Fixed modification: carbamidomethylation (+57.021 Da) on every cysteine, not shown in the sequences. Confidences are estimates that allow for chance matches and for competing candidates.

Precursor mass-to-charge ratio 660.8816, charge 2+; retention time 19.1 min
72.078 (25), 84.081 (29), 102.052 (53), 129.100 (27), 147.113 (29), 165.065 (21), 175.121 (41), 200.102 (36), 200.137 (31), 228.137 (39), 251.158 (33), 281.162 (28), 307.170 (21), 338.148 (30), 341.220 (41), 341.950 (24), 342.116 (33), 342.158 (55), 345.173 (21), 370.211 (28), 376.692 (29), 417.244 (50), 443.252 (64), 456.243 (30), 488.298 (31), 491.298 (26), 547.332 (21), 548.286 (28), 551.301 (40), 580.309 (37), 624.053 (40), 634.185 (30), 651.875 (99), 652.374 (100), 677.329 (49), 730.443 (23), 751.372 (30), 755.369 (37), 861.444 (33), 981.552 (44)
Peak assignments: 652.374 is precursor-NH3++, 651.875 is precursor-H2O++, 417.244 is y3, 175.121 is y1, 341.220 is b3, 228.137 is b2, 200.137 is a2, 338.148 is HAE internal, 72.078 is imm. V, 547.332 is y9++
Putative IDs:
1. QVILLHAELER (prob. 90%)
Chemical formula: C59H101N17O17 | Precursor mass error: -5.7 ppm | Intensity explained: 32% | Bonds covered: 4 of 10 | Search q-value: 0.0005 | Species: Equus caballus

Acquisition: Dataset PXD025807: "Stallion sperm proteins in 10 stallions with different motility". The material is from Equus caballus. Digest: trypsin. Fragmentation by CID.